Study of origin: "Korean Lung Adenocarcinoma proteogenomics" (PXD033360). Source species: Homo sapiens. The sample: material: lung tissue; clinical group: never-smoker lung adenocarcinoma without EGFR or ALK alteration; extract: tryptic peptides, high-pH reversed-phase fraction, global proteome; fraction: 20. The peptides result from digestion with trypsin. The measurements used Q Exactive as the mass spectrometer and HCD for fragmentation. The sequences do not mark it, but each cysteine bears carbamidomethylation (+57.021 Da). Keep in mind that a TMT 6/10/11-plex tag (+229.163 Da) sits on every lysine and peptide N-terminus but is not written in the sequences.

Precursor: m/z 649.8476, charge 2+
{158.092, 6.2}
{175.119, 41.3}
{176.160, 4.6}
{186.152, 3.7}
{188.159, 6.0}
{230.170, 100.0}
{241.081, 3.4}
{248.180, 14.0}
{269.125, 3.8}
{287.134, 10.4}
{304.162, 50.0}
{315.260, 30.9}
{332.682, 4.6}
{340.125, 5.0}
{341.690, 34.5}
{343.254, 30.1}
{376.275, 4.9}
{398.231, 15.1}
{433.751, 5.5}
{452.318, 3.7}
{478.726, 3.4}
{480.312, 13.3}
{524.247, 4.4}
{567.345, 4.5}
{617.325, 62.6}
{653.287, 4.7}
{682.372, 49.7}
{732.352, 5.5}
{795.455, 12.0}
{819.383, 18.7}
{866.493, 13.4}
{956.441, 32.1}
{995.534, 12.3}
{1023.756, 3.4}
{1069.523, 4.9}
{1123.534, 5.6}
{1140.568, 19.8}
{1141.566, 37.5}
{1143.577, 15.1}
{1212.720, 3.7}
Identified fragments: tag ion (230.170); y5 (617.325); y2 (304.162); b4 (682.372); y1 (175.119); b4(2+) (341.690); y8 (956.441); a1 (315.260); b1 (343.254); y7 (819.383); b5(2+) (398.231); b6 (866.493); b2 (480.312); b7 (995.534); b5 (795.455); y2-NH3 (287.134); y1-NH3 (158.092); b6(2+) (433.751); y6 (732.352); int. HSD (340.125); b4-H2O(2+) (332.682); b3 (567.345); a2 (452.318); y8(2+) (478.726)
Best candidate: IHSDLAEER
Certainty: 99%
Runners-up: n/a
Formula: C52[13C]4H92N15[15N]O19
Theoretical neutral mass: 1297.6829 Da
Protein's organism: Homo sapiens
Neutral mass: 1297.681 Da
Order taken from the database: none